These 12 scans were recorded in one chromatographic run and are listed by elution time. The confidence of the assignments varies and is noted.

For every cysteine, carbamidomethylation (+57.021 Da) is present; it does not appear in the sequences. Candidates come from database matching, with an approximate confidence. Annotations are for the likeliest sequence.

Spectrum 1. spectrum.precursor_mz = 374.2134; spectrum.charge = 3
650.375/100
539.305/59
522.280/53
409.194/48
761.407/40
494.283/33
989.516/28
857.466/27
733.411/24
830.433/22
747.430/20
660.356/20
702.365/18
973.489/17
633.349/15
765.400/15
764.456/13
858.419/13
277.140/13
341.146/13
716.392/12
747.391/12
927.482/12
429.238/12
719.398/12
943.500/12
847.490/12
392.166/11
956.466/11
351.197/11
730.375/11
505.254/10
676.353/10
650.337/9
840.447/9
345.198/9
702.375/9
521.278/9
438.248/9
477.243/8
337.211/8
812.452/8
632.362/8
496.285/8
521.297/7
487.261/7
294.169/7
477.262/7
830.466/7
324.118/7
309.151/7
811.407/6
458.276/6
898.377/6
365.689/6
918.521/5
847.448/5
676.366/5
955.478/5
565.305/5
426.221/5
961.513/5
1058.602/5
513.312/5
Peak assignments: b5 = 650.375, b4 = 522.280, b3 = 409.194, a4 = 494.283, b8 = 989.516, b7-H2O = 857.466, b6 = 747.430, b5-NH3 = 633.349, b2-NH3 = 277.140, b7-H2O(2+) = 429.238, b3-NH3 = 392.166, b4-NH3 = 505.254, b7(2+) = 438.248, b5-H2O = 632.362, b2 = 294.169, internal-RDLK = 513.312
Rank 1: HRDLKPQNL
How sure: highly likely
Competing matches: HRDIKPQNL - less likely
Leucine and isoleucine cannot be told apart here.

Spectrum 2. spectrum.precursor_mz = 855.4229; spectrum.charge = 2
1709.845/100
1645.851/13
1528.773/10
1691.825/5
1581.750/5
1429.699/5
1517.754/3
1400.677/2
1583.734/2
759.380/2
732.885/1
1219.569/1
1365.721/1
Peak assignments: precursor = 1709.845, b13 = 1528.773, y13 = 1581.750, b12 = 1429.699, y13-CH4SO = 1517.754, b10 = 1219.569
Rank 1: KHYSSANQRM[Oxidation]PLVY
How sure: highly likely

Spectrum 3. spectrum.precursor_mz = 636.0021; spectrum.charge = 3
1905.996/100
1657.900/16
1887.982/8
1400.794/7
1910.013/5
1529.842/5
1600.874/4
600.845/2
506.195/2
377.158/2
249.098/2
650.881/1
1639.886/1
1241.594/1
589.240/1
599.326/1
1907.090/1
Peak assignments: precursor = 1905.996, y17 = 1657.900, y14 = 1400.794, y15 = 1529.842, y16 = 1600.874, y12(2+) = 600.845, b5 = 506.195, b4 = 377.158, b2 = 249.098, y17-H2O = 1639.886, b6-H2O = 589.240
Rank 1: [Gln->pyro-Glu]-QHGAETVGNRGGLVRTASL
How sure: highly likely

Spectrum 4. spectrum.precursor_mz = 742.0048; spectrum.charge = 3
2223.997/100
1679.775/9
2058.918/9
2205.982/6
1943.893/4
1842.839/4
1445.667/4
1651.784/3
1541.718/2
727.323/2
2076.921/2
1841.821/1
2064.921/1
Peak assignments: precursor = 2223.997, b14 = 1679.775, b17 = 2058.918, b16 = 1943.893, b15 = 1842.839, b12 = 1445.667, a14 = 1651.784, y11(2+) = 727.323
Rank 1: GTPTREEIRCMNPHYTDF
How sure: highly likely

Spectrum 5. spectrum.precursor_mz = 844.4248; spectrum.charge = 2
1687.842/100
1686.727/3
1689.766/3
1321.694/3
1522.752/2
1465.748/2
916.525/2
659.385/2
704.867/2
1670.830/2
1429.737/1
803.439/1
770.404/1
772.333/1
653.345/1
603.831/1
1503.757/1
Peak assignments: precursor = 1687.842, b14 = 1321.694, b17 = 1522.752, b16 = 1465.748, b9 = 916.525, b6 = 659.385, b15(2+) = 704.867, b8 = 803.439, y9 = 772.333
Rank 1: RISSSKGSLGGGFSSGGF
How sure: highly likely

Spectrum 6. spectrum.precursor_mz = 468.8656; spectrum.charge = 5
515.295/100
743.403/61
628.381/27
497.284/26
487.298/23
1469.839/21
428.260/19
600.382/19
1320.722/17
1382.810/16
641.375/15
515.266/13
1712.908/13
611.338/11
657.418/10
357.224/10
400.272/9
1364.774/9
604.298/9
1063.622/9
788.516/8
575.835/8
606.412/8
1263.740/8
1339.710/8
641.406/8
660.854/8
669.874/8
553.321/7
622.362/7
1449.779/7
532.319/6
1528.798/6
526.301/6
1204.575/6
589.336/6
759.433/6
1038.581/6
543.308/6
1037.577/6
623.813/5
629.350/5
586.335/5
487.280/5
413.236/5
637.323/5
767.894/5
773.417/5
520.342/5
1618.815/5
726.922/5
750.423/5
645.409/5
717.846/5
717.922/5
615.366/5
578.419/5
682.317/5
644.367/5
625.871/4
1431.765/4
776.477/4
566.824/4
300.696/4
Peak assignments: b5 = 515.295, b7 = 743.403, b6 = 628.381, b5-H2O = 497.284, a5 = 487.298, y13 = 1469.839, b4 = 428.260, a6 = 600.382, y12 = 1382.810, y11(2+) = 641.375, y15 = 1712.908, b3 = 357.224, y12-H2O = 1364.774, y7 = 788.516, y11-H2O = 1263.740, b14-H2O(2+) = 767.894
Rank 1: VRTASLDQSTQDLHKKVISTL
How sure: highly likely

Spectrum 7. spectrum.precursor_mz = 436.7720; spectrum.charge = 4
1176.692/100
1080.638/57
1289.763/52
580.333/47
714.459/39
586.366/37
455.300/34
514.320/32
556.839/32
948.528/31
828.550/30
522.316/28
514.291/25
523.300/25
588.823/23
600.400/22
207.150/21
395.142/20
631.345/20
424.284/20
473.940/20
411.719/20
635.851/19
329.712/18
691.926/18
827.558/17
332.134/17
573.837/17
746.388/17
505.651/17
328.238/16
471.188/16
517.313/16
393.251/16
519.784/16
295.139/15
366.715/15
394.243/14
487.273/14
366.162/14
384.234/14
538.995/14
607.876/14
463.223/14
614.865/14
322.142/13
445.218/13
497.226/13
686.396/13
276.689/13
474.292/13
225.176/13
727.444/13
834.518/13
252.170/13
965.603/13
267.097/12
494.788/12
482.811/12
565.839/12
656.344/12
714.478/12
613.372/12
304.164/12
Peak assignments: y10 = 1176.692, y11 = 1289.763, y10-NH3(2+) = 580.333, y6 = 714.459, y5 = 586.366, b4 = 455.300, y7 = 827.558, y8-NH3(2+) = 474.292, y8(2+) = 482.811
Rank 1: VNKLIPDHIKRQLGL
How sure: highly likely

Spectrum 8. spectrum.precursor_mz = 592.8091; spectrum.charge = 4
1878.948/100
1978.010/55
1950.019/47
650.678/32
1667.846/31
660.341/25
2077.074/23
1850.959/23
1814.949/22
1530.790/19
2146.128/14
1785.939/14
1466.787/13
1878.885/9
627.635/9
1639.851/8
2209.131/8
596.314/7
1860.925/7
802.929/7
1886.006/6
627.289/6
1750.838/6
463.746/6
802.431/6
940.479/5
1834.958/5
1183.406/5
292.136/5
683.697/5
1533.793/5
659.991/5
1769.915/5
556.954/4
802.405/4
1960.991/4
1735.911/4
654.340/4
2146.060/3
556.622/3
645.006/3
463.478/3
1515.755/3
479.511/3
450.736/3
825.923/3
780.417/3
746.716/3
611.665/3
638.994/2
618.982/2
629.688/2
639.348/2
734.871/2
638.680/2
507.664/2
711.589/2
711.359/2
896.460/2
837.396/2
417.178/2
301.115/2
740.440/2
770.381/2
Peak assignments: b15 = 1878.948, b16 = 1978.010, a16 = 1950.019, b13 = 1667.846, b17 = 2077.074, a15 = 1850.959, b15-CH4SO = 1814.949, b12 = 1530.790, b12-CH4SO = 1466.787, a13 = 1639.851, b15-H2O = 1860.925, y2 = 292.136, b13(3+) isotope = 556.954, b16-NH3 = 1960.991, b13(3+) = 556.622, b13-NH3(2+) = 825.923
Rank 1: KNRELQLM[Oxidation]RVMDHPNVVCL
How sure: more likely than not
Competing matches: KNRELQLMRVM[Oxidation]DHPNVVCL - less likely
Localization is not certain.

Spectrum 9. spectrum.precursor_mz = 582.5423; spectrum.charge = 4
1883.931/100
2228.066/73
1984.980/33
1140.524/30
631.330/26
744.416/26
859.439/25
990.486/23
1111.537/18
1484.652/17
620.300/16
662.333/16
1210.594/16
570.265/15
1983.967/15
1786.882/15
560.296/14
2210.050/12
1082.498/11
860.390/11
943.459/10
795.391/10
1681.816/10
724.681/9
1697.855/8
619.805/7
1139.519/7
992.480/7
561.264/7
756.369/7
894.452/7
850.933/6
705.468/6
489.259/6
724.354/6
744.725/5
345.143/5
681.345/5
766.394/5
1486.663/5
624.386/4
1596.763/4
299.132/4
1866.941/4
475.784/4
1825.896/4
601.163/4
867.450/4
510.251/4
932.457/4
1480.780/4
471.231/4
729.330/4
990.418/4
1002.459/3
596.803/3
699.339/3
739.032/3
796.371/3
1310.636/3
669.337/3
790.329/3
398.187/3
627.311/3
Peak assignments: y16 = 1883.931, y20 = 2228.066, y17 = 1984.980, y5 = 631.330, y6 = 744.416, y7 = 859.439, y8 = 990.486, y17(3+) = 662.333, y15 = 1786.882, y4 = 560.296, y20-H2O = 2210.050, y14-H2O = 1681.816, b12(2+) = 619.805, y3 = 489.259, y19(3+) = 724.354, internal-GGET = 345.143, b13(2+) = 669.337
Rank 1: VGGETPSPRYGHVMDIAAQRW
How sure: almost certain

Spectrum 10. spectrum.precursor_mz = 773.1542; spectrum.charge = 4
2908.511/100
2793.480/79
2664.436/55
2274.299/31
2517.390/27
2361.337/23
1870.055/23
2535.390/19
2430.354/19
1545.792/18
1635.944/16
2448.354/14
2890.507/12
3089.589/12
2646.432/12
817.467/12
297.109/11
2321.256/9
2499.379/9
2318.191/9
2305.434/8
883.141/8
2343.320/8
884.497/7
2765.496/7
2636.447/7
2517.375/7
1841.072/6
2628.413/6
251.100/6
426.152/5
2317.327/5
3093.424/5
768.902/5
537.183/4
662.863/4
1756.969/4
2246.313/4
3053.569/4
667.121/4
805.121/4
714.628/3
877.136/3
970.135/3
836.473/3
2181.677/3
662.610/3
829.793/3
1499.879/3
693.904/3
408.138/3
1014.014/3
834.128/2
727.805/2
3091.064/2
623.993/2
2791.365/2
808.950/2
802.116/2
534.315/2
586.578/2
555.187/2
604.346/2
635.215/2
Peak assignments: b26 = 2908.511, b25 = 2793.480, b24 = 2664.436, b20 = 2274.299, b21 = 2361.337, b16 = 1870.055, b23 = 2535.390, b22-H2O = 2430.354, b14 = 1635.944, b22 = 2448.354, b26-H2O = 2890.507, precursor = 3089.589, b24-H2O = 2646.432, y2 = 297.109, b21-H2O = 2343.320, b8 = 884.497, a25 = 2765.496, a24 = 2636.447, b23-H2O = 2517.375, y3 = 426.152, precursor-NH3(4+) = 768.902, y4-H2O = 537.183, a20 = 2246.313, y3-H2O = 408.138
Rank 1: VIGRDMVIYPKLIHPHPPPISSSEEDY
How sure: highly likely

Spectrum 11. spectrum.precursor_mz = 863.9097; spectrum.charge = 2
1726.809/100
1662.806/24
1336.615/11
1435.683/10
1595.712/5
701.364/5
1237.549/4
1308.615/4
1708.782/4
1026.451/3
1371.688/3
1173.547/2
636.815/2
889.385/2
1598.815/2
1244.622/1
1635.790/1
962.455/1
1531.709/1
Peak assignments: precursor = 1726.809, b11 = 1336.615, b12 = 1435.683, b13 = 1595.712, y6 = 701.364, b10 = 1237.549, a11 = 1308.615, b8 = 1026.451, b12-CH4SO = 1371.688, b10-CH4SO = 1173.547, b7 = 889.385, b8-CH4SO = 962.455, b13-CH4SO = 1531.709
Rank 1: [Gln->pyro-Glu]-QLM[Oxidation]RVM[Oxidation]DHPNVVCL
How sure: highly likely

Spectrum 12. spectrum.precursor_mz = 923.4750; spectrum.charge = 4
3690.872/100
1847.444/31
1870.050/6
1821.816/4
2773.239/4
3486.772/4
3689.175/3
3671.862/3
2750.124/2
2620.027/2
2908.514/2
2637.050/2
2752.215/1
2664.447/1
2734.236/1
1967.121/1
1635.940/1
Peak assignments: precursor = 3690.872, b16 = 1870.050, y16 = 1821.816, b31 = 3486.772, b26 = 2908.514, b24 = 2664.447, b17 = 1967.121, b14 = 1635.940
Rank 1: VIGRDMVIYPKLIHPHPPPISSSEEDYTDKAW
How sure: about even

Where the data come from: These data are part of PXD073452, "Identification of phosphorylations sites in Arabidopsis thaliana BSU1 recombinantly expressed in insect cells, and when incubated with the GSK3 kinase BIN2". The analysed material came from Arabidopsis thaliana. The study maps in vitro phosphorylation sites of the Arabidopsis phosphatase BSU1 (Kelch domain, phosphatase domain and full-length protein) expressed in baculovirus-infected insect cells. The proteins were analysed alone (control) or after incubation with the GSK3 kinase BIN2 expressed in E. coli, with ATP and MgCl2. Recombinant proteins run on SDS-PAGE, Coomassie-stained bands excised and digested with trypsin or chymotrypsin; nano-LC C18 reversed-phase separation with data-dependent MS/MS on a timsTOF Pro (PASEF) or Orbitrap Fusion (HCD, ion trap MS2). The digestion used chymotrypsin.